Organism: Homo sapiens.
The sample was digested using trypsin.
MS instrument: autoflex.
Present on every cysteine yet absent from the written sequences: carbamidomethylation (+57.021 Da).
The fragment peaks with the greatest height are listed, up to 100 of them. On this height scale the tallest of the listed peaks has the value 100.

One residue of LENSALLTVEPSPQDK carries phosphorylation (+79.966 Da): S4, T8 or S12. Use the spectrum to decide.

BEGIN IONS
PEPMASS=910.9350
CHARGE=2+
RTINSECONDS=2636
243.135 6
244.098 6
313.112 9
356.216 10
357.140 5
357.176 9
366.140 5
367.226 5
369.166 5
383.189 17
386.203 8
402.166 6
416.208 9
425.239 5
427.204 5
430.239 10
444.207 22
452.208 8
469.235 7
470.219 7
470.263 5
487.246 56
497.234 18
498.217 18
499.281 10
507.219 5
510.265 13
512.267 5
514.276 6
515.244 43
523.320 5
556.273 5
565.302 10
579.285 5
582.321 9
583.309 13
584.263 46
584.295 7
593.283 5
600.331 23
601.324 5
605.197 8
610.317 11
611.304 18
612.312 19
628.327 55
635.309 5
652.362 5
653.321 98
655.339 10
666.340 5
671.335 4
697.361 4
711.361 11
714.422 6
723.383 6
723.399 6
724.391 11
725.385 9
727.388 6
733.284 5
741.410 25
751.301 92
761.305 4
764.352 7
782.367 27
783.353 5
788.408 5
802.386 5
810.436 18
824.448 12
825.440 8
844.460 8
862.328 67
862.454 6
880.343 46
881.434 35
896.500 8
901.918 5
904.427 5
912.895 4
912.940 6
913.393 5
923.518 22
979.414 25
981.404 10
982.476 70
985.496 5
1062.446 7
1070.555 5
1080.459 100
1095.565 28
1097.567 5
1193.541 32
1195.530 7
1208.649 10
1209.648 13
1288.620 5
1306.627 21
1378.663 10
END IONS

The position is S12, as in LENSALLTVEPS(+79.97)PQDK. On the basis of y6 at 751.301, y7 at 880.343 and y8 at 979.414, the site that fits is S12, not T8. It is S12, and not S4, that fits b6 at 628.327, y6 at 751.301 and y9 at 1080.459.

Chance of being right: 99%
Ions assigned: b2 (243.135), b3 (357.176), int NSAL (386.203), b4 (444.207), y4-H2O (469.235), y4-NH3 (470.219), y4 (487.246), b5-H2O (497.234), b5-NH3 (498.217), b5 (515.244), y5-H3PO4 (556.273), a6 (600.331), int PS(+79.97)PQD (605.197), b6-H2O (610.317), b6-NH3 (611.304), b6 (628.327), y6-H3PO4 (653.321), b7-H2O (723.399), b7-NH3 (724.391), y6-H2O (733.284), b7 (741.410), y6 (751.301), y7-H3PO4 (782.367), b8-H2O (824.448), b8-NH3 (825.440), y7-H2O (862.328), y7 (880.343), y8-H3PO4 (881.434), b9-H2O (923.518), y8 (979.414), y9-H3PO4 (982.476), y9-H2O (1062.446), y9 (1080.459), y10-H3PO4 (1095.565), y10 (1193.541), y11-H3PO4 (1208.649), y11-H3PO4+i (1209.648), y11-H2O (1288.620), y11 (1306.627)